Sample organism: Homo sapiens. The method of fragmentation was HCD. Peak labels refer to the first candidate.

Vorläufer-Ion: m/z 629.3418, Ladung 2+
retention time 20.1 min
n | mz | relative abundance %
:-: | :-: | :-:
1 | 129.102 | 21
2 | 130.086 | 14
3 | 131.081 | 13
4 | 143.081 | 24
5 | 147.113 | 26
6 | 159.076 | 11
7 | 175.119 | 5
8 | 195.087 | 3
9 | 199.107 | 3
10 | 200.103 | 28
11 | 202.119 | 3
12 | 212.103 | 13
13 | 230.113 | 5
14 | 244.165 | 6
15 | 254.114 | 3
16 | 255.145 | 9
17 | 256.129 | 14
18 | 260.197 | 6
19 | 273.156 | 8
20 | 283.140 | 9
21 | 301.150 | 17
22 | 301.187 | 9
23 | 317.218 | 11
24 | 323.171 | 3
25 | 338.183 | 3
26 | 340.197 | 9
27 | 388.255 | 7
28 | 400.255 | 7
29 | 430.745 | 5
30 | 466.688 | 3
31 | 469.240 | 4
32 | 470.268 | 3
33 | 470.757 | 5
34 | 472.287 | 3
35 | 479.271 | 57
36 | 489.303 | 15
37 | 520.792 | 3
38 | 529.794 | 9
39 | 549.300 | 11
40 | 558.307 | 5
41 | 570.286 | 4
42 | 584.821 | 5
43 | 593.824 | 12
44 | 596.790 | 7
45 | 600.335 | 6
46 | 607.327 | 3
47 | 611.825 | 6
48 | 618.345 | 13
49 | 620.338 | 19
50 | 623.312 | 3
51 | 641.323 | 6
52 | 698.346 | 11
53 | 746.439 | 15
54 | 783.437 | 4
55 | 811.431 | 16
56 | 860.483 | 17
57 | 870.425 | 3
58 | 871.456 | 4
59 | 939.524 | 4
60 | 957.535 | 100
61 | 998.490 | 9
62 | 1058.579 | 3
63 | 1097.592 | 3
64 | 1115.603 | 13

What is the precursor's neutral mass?
1256.669 Da, found by subtracting 1.00728 from the m/z and multiplying the difference by 2.

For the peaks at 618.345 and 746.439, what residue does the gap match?
Observed difference: 128.094. Matching residue: lysine (K). Residue mass: 128.095.

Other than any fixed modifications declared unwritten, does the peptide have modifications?
None to report.

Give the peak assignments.
y1-18 129.102, y1-17 130.086, internal-GT-28 131.081, b2 143.081, y1 147.113, internal-GT 159.076, internal-TP 199.107, b3 200.103, internal-PN 212.103, internal-AGT 230.113, internal-GTP 256.129, y2 260.197, a4 273.156, b4-18 283.140, b4 301.150, y3 317.218, internal-PNK 340.197, y4 388.255, y8(2+) 430.745, internal-PNKE 469.240, y9-18(2+) 470.268, y9-17(2+) 470.757, y9(2+) 479.271, y5 489.303, y10-18(2+) 520.792, y10(2+) 529.794, y11-18(2+) 549.300, y11(2+) 558.307, internal-PNKET 570.286, y12-18(2+) 584.821, y12(2+) 593.824, y6-18 600.335, y6 618.345, p-18(2+) 620.338, b7-17 623.312, internal-PNKETA 641.323, y7 746.439, y8 860.483, b9 870.425, y9-18 939.524, y9 957.535, b11 998.490, y10 1058.579, y11-18 1097.592, y11 1115.603

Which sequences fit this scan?
AAGTPNKETAGLK (99%)

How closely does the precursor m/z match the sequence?
By calculation the m/z is 629.3435, which means an error of -2.7 ppm.

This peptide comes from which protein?
Caldesmon (CALD1, Q05682), residues 727 to 739.

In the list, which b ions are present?
b2, b3, b4, b9 and b11.

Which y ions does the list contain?
y1, y2, y3, y4, y5, y6, y7, y8, y9, y10, y11 and y12.